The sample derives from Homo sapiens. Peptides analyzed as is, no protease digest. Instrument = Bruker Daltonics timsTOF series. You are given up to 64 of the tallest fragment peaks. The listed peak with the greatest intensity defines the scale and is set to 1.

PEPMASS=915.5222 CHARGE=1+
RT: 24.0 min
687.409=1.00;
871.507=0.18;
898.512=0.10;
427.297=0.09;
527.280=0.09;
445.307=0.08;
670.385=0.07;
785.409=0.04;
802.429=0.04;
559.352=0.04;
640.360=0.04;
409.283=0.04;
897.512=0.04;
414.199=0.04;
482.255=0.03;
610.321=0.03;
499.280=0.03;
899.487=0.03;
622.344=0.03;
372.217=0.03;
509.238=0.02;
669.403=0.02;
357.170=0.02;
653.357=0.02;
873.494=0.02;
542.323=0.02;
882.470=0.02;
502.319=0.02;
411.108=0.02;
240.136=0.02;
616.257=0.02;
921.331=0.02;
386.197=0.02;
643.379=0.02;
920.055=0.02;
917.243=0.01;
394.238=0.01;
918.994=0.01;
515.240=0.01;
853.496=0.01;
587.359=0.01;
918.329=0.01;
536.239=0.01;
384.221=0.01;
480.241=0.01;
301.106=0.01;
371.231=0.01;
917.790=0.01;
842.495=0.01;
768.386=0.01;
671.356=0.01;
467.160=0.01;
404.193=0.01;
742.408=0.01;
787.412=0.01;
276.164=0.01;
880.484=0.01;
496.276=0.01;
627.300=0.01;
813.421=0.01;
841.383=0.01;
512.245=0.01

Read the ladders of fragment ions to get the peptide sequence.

Given a precursor m/z of 915.5222 and a charge of 1+, the neutral mass equals 914.515 Da.

y ladder (C-terminus first), start = water + proton (19.018):
y2 276.164: +257.146 = a mass that would fit E + K, or R + T
y4 502.319: +226.155 = perhaps L/I + L/I
y5 559.352: +57.033 = G
y6 687.409: +128.057 = Q
y7 802.429: +115.020 = D
Subtract the last y ion from the whole peptide (MH+): 113.09 = L/I

Reading the b ions from the N-terminus, with a proton (1.007) as the start:
b 357.170: +356.163 = an unread stretch
b 414.199: +57.029 = G
b 527.280: +113.081 = L/I
b 640.360: +113.080 = L/I
What remains between the final b ion and the whole peptide (MH+, less water)? 257.15 = a mass that would fit E + K, or R + T

The steps fix LDQGLL<gap 257.146>, where a mass stands for residues that they leave open. Leu and Ile weigh the same, so both are written L.

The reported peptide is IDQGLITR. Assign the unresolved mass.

Gap 257.146 -> TR (257.149)
The peptide's calculated mass is 914.519 Da.

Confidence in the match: 0.99
Identified fragments: 276.16 = y2, 301.11 = int. DQG, 357.17 = b3, 371.23 = y3-H2O, 386.20 = a4, 414.20 = b4, 499.28 = a5, 502.32 = y4, 527.28 = b5, 542.32 = y5-NH3, 559.35 = y5, 622.34 = b6-H2O, 640.36 = b6, 669.40 = y6-H2O, 670.39 = y6-NH3, 687.41 = y6, 785.41 = y7-NH3, 802.43 = y7, 897.51 = parent-H2O, 898.51 = parent-NH3